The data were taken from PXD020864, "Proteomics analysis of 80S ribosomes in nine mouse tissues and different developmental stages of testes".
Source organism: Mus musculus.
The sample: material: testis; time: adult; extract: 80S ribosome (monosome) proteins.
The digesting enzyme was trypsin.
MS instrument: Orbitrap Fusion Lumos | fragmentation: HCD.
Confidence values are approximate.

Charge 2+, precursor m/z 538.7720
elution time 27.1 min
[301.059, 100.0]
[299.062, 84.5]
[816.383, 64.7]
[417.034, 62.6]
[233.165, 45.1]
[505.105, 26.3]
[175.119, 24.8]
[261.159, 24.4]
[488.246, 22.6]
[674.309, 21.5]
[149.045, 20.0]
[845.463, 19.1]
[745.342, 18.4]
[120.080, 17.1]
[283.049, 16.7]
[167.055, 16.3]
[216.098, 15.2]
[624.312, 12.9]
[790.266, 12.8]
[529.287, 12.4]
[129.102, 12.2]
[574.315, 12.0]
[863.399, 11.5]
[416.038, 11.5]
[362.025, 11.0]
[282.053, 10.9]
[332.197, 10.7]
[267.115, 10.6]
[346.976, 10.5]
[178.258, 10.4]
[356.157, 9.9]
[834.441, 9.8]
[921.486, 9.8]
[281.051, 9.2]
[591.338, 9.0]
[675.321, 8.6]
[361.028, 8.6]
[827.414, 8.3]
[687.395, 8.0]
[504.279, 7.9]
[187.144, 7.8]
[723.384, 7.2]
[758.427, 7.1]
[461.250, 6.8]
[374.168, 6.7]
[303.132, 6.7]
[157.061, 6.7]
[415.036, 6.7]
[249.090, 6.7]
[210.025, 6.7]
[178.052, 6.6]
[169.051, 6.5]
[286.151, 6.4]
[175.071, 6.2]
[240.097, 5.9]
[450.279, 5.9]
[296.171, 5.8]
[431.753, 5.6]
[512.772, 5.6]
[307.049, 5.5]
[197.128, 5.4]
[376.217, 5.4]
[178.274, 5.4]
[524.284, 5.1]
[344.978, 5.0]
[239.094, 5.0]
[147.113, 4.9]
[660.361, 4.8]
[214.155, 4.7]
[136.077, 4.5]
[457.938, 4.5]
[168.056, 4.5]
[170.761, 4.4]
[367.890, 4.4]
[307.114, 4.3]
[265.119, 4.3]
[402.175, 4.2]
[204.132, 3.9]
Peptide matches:
- FLAAGEPSER, probability 0.99
Share of listed intensity explained: 25%
Bonds covered: 5 of 9
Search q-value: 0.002
Source protein: Secretory carrier-associated membrane protein (Scamp2, A0A1L1SUU4)
Residues: 89-98
Residues whose order the peaks leave open: F1-L2, G5-E6, P7-E9
Assignments: 816.383 -> y8 | 233.165 -> a2 | 175.119 -> y1 | 261.159 -> b2 | 488.246 -> y4 | 674.309 -> y6 | 745.342 -> y7 | 120.080 -> Imm-F | 332.197 -> b3 | 374.168 -> y3-NH3 | 286.151 -> y2-H2O